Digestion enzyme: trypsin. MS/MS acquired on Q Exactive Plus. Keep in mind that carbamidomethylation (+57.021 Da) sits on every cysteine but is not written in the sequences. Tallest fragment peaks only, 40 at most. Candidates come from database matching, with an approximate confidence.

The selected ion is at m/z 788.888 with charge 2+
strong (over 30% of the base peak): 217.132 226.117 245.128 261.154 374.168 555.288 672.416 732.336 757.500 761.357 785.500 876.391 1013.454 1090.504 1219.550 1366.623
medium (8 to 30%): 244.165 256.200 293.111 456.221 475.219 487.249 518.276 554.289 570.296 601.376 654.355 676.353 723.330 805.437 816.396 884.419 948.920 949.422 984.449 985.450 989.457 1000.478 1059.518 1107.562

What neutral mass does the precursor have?
Take the m/z, subtract 1.00728, multiply what remains by 2, and you get 1575.761 Da.

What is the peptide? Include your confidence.
IPFETLDGADAWNK, almost certain

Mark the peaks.
- 732.34: y13++
- 876.39: y8+
- 761.36: y7+
- 1090.50: y10+
- 1219.55: y11+
- 1366.62: y12+
- 374.17: internal PFE
- 261.15: y2+
- 518.28: y4+
- 989.46: y9+
- 570.30: b5-H2O+
- 816.40: b7+
- 487.25: b4+
- 475.22: internal PFET
- 723.33: y13-H2O++
- 1059.52: b10+

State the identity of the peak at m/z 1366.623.
Peak m/z 1366.623 -> y12+: the last 12 residues (FETLDGADAWNK), charge 1+.